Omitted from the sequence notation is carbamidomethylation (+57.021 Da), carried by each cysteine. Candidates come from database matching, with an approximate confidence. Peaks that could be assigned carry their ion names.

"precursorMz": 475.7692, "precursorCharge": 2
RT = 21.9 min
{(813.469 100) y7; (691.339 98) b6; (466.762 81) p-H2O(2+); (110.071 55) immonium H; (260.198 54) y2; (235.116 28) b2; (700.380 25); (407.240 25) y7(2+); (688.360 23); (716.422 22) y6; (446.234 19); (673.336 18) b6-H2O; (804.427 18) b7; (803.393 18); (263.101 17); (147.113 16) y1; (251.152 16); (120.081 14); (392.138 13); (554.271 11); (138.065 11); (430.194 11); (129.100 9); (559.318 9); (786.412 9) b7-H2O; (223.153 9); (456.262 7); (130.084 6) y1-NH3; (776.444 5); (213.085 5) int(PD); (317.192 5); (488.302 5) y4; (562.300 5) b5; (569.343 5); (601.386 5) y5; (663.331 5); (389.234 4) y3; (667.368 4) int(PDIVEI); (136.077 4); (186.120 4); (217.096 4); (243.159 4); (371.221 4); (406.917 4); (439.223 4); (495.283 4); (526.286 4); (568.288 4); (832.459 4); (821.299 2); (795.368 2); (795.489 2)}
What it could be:
1) HPDIVEIK (99%)
Explained intensity: 67%; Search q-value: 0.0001; Order not fixed by the main ion series: none

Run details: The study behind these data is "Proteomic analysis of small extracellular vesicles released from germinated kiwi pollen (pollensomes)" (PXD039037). The biological source of the sample is Actinidia chinensis. Sample conditions: material: extracellular vesicles from pollen; treatment: germinated pollen; medium: germination medium (10% sucrose, boric acid, calcium nitrate). Protease: trypsin. The measurements were made on TripleTOF 6600.